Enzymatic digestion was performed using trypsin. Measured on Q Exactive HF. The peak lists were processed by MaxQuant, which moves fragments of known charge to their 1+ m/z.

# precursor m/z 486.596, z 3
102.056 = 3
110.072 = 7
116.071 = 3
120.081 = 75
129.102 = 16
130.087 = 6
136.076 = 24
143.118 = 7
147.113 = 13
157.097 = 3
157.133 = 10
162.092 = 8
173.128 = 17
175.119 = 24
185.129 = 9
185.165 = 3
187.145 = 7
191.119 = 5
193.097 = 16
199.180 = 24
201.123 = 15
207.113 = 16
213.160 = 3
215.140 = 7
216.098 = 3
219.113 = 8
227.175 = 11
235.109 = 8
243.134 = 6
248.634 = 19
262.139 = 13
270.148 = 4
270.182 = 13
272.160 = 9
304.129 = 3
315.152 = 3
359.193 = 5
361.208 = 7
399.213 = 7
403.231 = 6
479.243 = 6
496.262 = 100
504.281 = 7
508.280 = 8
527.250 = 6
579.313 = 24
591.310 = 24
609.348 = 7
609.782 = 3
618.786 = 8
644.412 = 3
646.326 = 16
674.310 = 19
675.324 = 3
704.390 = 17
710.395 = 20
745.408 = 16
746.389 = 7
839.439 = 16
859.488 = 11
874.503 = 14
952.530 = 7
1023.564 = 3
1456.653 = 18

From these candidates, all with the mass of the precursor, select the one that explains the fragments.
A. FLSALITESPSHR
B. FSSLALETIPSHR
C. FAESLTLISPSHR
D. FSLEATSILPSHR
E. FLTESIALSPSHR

B
Ion matches (b and y): 4 for A, 10 for B, 5 for C, 6 for D and 4 for E.

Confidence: 0.99
Peak assignments: y1 = 175.12, y3 = 399.21, y4 = 496.26, y4^2+ = 248.63, y5 = 609.35, y6 = 710.40, y7 = 839.44, y8 = 952.53, y9 = 1023.56, b2 = 235.11, y4-NH3 = 479.24, b3-H2O = 304.13, a2 = 207.11, internal SLA = 272.16, internal SSLA = 359.19, imm E = 102.06, imm H = 110.07, imm F = 120.08